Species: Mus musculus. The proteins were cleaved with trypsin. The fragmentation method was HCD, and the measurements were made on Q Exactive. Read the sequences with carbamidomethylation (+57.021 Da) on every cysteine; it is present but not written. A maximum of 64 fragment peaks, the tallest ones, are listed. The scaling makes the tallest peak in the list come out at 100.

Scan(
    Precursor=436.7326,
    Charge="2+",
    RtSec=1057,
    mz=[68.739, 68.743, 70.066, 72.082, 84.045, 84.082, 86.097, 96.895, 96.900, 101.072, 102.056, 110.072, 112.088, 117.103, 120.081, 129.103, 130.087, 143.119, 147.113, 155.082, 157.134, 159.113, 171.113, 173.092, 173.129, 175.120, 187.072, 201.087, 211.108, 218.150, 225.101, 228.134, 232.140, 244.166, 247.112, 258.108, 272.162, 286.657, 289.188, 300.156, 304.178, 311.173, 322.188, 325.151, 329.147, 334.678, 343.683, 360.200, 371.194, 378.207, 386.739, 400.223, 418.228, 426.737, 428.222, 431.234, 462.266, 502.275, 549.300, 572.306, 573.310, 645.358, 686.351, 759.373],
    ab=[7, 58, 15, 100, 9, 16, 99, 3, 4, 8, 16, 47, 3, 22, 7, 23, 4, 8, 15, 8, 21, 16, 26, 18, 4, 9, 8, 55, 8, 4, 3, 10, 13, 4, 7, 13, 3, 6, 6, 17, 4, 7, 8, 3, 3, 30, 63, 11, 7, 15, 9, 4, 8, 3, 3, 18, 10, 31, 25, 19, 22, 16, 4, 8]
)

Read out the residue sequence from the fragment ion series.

Since the precursor at m/z 436.7326 has charge 2+, its neutral mass is 871.451 Da.

y ladder, read from the C-terminal end, beginning with water plus a proton (19.018):
y1 175.120: +156.102 = R
y2 232.140: +57.020 = G
y3 360.200: +128.060 = Q
y4 431.234: +71.034 = A
y5 502.275: +71.041 = A
y6 573.310: +71.035 = A
y 759.373: +186.063 = maybe W, or A + D, or E + G; order not shown
Remainder from the last y ion to MH+: 113.08 = L/I

Reading from the N-terminal end, the b series starts at a proton (1.007):
b2 171.113: +170.106 = maybe A + V, or G + L/I; order not shown
b3 300.156: +129.043 = E
b4 371.194: +71.038 = A

From b 171.113, y 759.373 and the neutral mass: 57.02 = G

The match is the peptide LGEAAAQGR. Its calculated mass is 871.451 Da. Caveat: nothing in these steps tells L from I.

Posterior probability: 0.99
Matched peaks:
ion	m/z
y1	175.12
y2	232.14
y3	360.20
y4	431.23
y5	502.28
y6	573.31
y8	759.37
b2	171.11
b3	300.16
b4	371.19
a2	143.12
a3	272.16
p-NH3++	428.22
internal GEA	258.11
internal GEAA	329.15
Imm-E-H2O	84.05
Imm-L/I	86.10
Imm-Q	101.07
Imm-E	102.06
Imm-R-NH3	112.09